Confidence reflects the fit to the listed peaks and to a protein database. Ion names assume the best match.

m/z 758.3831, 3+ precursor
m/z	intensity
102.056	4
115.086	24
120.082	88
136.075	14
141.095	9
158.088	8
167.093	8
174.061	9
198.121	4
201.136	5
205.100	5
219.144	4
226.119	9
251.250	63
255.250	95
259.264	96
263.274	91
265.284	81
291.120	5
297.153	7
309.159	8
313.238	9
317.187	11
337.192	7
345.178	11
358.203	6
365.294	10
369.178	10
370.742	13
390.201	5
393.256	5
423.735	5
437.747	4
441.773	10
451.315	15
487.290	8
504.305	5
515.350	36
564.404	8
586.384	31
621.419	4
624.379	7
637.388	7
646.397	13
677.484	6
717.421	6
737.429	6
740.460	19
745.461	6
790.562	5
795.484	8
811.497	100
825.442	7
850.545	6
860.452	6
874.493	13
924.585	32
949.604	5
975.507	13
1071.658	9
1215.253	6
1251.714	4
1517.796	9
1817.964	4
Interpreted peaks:
mz,ion
451.315,y(1)
637.388,y(3)
825.442,y(11)^2+
1817.964,y(13)
174.061,b(1)
102.056,imm E
120.082,imm F
Assignment: (ac)-MNAPPAFESFLLFEGEK(tmtpro)
Estimated confidence: 90%
Mass error: -6.0 ppm
Matched intensity: 12%
Backbone bonds with an ion: 5 of 16
Protein: DNA-directed RNA polymerase II subunit RPB11-a (LOC100766101, A0A061I9R5)
Precursor neutral mass: 2272.127 Da
Stretches of unproven order: N2-P4, P5-A6, F7-E14, G15-E16

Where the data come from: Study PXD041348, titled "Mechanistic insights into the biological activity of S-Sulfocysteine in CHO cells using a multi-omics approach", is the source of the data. Species sampled: Cricetulus griseus. Sample details: run type: fraction series; strain: CHO-K1 GS; material: cells; extract: tryptic peptides, high pH reversed-phase fraction; fraction: fraction 3. The digesting enzyme was trypsin. Acquisition instrument: timsTOF Pro.